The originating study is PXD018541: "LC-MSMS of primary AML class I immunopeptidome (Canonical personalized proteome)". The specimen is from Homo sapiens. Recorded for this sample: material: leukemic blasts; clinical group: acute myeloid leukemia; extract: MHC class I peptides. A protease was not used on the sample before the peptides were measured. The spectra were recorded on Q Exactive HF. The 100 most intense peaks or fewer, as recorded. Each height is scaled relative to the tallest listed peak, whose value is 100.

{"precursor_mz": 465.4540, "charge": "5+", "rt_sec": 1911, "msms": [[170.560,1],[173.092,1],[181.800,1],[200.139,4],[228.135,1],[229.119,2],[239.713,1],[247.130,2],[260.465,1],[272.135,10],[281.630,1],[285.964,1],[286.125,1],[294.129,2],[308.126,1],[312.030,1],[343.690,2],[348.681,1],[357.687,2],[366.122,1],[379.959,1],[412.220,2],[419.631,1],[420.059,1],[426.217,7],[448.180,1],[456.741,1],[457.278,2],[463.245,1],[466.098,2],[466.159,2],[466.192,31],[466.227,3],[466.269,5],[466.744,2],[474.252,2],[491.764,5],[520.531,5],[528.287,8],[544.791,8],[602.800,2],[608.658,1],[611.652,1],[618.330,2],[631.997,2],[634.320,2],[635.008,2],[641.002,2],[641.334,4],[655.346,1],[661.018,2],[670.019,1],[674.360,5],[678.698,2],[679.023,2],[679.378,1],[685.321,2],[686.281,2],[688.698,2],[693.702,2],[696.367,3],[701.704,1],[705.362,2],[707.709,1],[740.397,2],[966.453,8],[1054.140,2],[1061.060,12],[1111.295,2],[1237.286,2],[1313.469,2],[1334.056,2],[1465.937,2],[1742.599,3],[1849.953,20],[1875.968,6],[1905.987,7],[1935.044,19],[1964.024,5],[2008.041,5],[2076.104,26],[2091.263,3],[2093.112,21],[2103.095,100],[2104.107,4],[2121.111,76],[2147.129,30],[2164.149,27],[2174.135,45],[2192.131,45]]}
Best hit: RDQKWHDKQYKKAHLGTAL (0.90)
Modified residues: none
Monoisotopic mass: 2322.2345 Da
Precursor mass error: -0.4 ppm
Share of listed intensity explained: 61%
Bond coverage: 8 of 18
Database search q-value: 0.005
Species: Homo sapiens
Neutral mass: 2322.234 Da
Assigned peaks:
internal TA: 173.092
internal KA: 200.139
b2: 272.135
b5-H2O++: 348.681
b5++: 357.687
b6++: 426.217
b4: 528.287
b9-H2O++: 602.800
b17+++: 707.709
b7: 966.453
b17++: 1061.060
b14: 1849.953
a17: 2093.112
b17-H2O: 2103.095
b17-H2O iso1: 2104.107
b17: 2121.111
a18: 2164.149
b18-H2O: 2174.135
b18: 2192.131